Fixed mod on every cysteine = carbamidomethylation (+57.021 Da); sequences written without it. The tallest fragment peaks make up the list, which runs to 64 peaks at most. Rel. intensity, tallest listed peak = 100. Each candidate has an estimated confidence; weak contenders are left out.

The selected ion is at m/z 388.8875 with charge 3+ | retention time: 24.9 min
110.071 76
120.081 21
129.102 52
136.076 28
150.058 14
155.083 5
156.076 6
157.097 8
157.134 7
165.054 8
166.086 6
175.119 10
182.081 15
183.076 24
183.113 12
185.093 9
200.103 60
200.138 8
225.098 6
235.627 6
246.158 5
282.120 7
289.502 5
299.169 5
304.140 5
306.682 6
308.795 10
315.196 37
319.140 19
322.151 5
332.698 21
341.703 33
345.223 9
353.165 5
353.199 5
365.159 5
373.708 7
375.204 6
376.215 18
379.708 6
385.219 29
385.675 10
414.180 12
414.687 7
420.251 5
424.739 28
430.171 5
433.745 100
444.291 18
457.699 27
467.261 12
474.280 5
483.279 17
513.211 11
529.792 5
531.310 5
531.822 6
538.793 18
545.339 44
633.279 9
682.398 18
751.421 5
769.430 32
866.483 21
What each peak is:
175.119 → y1+
246.158 → y2+
345.223 → y3+
444.291 → y4+
545.339 → y5+
682.398 → y6+
341.703 → y6++
769.430 → y7+
385.219 → y7++
866.483 → y8+
433.745 → y8++
483.279 → y9++
200.103 → b2+
299.169 → b3+
332.698 → y6-H2O++
751.421 → y7-H2O+
376.215 → y7-H2O++
424.739 → y8-H2O++
538.793 → y10-NH3++
183.076 → b2-NH3+
157.097 → int(PS-CO)
185.093 → int(PS)
225.098 → int(SH)
304.140 → int(PSH-H2O)
322.151 → int(PSH)
110.071 → imm. H
Matches: {"AQVPSHTVVAR": "99%"}
Modifications: none
Formula: C50H85N17O15
Theoretical neutral mass: 1163.6411 Da
Bonds covered: 9 of 10
Protein match: Serotransferrin (TF, P02787)
Residues: 263-273
Organism: Homo sapiens
Measured neutral mass: 1163.641 Da
Order not fixed by the main ion series: A1-Q2

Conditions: Taxonomy: Homo sapiens. The fragments were produced by HCD.